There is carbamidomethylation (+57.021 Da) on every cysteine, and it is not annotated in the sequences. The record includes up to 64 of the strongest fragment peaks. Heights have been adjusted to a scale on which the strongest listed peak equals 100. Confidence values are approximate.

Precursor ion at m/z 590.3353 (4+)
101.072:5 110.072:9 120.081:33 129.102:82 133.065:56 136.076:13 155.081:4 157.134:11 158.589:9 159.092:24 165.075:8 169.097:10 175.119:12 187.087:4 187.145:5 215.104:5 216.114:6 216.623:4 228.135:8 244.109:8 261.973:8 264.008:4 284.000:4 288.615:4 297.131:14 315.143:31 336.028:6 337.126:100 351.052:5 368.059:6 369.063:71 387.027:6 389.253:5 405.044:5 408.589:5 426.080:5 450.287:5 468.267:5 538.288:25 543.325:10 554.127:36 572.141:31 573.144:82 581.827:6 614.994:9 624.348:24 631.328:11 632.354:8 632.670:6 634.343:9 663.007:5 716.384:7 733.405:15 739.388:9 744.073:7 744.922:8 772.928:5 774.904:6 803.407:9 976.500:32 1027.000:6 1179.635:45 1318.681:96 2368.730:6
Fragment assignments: 101.072 imm(Q), 120.081 imm(F), 159.092 imm(W), 175.119 y1, 389.253 b3, 538.288 y9(2+), 631.328 y10(2+), 716.384 y12(2+), 744.073 y19(3+), 772.928 y13(2+), 976.500 y8, 1318.681 y11
Interpretation: KFIKPAELLGWVDQTSLKER
Posterior probability: 90%
PTMs: none; Molecular formula: C109H176N28O30; Explained intensity: 24%; Cleavages seen: 9 of 19; Source protein: Ubiquinone biosynthesis O-methyltransferase (ubiG, Q8XE29); Position in protein: 190-209; Protein's organism: Escherichia coli; Measured neutral mass: 2357.312 Da

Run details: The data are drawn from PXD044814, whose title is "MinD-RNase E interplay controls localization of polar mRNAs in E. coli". The sample derives from Escherichia coli. Sample details: strain: chi1488 (minicell-producing); material: minicells (cell poles); extract: anti-GFP pull-down of MS2-GFP-bound RNA, on-bead tryptic digest. Cleavage enzyme: trypsin. The mass spectrometer used for acquisition was Q Exactive Plus. Fragment m/z values are singly charged equivalents where a charge could be assigned, and as recorded otherwise.